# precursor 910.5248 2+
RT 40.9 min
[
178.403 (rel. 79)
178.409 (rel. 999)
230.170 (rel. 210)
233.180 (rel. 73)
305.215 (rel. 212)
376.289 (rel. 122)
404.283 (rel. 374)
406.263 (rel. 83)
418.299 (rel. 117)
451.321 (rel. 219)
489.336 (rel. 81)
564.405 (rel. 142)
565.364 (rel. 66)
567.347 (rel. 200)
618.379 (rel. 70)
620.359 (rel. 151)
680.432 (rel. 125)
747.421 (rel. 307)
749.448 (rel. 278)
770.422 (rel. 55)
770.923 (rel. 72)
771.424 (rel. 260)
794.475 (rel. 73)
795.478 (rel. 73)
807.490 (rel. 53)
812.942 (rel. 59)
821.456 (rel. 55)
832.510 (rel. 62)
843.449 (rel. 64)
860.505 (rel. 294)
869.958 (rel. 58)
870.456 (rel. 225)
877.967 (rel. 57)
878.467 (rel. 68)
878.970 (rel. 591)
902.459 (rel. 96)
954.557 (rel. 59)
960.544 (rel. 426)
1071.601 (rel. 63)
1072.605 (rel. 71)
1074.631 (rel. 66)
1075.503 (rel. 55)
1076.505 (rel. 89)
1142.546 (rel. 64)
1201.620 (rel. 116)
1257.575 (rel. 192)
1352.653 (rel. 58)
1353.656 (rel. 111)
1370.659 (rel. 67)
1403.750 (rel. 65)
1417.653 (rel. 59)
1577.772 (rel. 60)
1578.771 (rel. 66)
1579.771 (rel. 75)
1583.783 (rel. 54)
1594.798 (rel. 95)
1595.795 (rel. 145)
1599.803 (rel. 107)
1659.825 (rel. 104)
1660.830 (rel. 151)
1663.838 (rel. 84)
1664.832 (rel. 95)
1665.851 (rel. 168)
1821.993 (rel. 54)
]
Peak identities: y1 +K(+304.21) 451.321, y2 +N 565.364, y4 +PS 749.448, y6 +PN 960.544, b1 +(+304.21)-L 418.299, b2 +A 489.336, b3 +E 618.379, b4 +E 747.421, b5 +I 860.505, b7 +PN 1071.601, a5 832.510, whole tag 305.215, b7 M+1 1072.605
Call: (+304.21)-LAEEIPNPSNK(+304.21)
Estimated probability: 99%
Precursor error: +0.8 ppm
Source protein: Importin-13 (IPO13, O94829)
Residues: 624-634
Protein's organism: Homo sapiens
Residues whose order the peaks leave open: P6-N7, P8-S9
Probable second peptide in the scan: (+304.21)-TVDSC(+57.02)FQDLK(+304.21) (2+), giving y2 564.405, b3 620.359, y4 807.490, y5 954.557, b7 1142.546, y7 1201.620, b8 1257.575, b9 1370.659

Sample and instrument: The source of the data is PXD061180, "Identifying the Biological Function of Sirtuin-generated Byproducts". Biological source: Homo sapiens. The sample: strain: HCT116; material: cell lysate; extract: soluble fraction after 48-58 °C heat gradient; multiplexed treatments: water control, O-acetyl-ADP-ribose, ADP-ribose, nicotinamide, NAD, AMP (1 mM each). Peptides were produced with trypsin as the protease. Instrument: Orbitrap Fusion Lumos, HCD.